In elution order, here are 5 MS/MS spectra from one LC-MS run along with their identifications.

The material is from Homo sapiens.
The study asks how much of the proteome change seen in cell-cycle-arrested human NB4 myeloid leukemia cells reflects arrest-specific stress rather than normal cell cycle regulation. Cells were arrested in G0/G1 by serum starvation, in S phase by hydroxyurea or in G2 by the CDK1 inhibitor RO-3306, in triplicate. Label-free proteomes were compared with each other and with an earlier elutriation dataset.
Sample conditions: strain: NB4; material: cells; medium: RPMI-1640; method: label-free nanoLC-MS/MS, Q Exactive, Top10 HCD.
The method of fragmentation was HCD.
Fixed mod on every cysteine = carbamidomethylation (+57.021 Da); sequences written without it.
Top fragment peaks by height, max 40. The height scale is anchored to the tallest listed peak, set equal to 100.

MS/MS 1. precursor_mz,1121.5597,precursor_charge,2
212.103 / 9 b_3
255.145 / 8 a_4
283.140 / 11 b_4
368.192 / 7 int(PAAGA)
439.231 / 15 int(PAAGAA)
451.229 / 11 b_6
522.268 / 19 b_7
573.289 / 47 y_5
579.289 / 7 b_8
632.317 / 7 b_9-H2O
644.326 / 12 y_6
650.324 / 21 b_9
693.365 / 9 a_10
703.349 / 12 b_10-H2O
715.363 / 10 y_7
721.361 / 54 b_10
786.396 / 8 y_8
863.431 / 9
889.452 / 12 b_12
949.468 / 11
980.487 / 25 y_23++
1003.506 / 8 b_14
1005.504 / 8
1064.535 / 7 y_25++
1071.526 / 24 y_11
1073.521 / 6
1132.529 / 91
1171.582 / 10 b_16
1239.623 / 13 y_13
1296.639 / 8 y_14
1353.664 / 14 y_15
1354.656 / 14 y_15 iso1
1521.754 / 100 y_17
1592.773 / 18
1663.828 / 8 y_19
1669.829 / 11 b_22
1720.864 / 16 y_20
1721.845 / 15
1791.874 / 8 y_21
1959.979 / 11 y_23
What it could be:
1) GGPAPAAGAAPAGGPAPSTAAAPAEEK: very strong, 99%
Calculated mass: 2241.1026 Da | Bond coverage: 16 of 26

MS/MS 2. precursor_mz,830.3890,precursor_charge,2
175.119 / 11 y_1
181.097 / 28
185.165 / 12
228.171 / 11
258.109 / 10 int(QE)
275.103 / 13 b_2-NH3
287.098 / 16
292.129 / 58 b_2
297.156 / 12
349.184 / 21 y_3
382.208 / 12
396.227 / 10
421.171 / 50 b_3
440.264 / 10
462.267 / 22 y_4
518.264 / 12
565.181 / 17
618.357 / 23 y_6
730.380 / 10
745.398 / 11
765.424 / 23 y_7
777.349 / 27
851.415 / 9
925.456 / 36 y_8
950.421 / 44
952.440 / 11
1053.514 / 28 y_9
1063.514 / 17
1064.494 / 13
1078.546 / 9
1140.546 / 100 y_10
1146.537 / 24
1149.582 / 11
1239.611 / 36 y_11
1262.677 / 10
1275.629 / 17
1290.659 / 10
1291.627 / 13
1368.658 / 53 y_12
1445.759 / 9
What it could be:
1) YQEVSQCFGVLSSR: strong, 90%
Calculated mass: 1658.7723 Da | Bond coverage: 10 of 13

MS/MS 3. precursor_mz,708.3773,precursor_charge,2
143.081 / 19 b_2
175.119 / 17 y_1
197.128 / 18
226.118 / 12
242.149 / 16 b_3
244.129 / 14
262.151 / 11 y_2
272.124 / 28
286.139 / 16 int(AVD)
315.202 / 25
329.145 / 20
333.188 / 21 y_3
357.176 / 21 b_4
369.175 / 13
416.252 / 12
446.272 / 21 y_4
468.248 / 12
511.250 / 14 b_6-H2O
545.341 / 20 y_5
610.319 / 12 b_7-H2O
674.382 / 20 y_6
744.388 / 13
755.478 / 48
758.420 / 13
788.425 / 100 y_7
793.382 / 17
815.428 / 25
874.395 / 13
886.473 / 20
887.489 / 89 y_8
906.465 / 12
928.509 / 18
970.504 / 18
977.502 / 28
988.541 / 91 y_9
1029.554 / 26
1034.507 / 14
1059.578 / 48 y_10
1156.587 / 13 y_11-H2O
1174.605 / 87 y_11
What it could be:
1) AAVDATVNQ(+0.98)VLASR: strong, 95%
Calculated mass: 1414.7416 Da | Bond coverage: 12 of 13

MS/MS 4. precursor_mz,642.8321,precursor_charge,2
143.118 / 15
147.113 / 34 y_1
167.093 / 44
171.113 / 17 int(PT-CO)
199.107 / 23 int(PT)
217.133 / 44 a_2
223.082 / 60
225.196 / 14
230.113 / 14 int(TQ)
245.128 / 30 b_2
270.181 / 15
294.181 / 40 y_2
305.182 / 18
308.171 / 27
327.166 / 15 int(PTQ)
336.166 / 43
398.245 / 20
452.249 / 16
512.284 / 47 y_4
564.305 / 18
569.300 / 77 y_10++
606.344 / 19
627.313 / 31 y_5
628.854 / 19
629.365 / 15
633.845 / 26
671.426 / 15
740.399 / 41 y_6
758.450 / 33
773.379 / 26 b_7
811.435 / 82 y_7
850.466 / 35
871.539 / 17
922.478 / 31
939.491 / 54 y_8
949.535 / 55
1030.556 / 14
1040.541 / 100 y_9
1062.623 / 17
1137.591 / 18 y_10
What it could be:
1) FPTQALN(+0.98)FAFK: very strong, 99%
Calculated mass: 1283.6550 Da | Bond coverage: 9 of 10

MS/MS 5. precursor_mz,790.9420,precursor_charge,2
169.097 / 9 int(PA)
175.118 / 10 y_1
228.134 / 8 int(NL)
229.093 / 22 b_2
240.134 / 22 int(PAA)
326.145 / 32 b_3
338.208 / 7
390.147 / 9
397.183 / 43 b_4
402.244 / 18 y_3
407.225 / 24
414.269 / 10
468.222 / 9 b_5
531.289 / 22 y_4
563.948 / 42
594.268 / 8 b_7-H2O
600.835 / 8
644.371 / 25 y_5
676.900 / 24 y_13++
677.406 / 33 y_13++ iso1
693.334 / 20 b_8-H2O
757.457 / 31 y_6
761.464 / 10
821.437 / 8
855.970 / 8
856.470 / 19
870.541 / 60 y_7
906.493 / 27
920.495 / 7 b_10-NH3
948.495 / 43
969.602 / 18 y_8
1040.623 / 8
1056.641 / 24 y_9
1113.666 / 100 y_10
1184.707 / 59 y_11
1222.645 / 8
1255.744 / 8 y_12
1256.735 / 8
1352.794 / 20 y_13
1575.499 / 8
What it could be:
1) (+43.01)-ANPAAGSVILLENLR: very strong, 99%
Calculated mass: 1579.8682 Da | Bond coverage: 12 of 14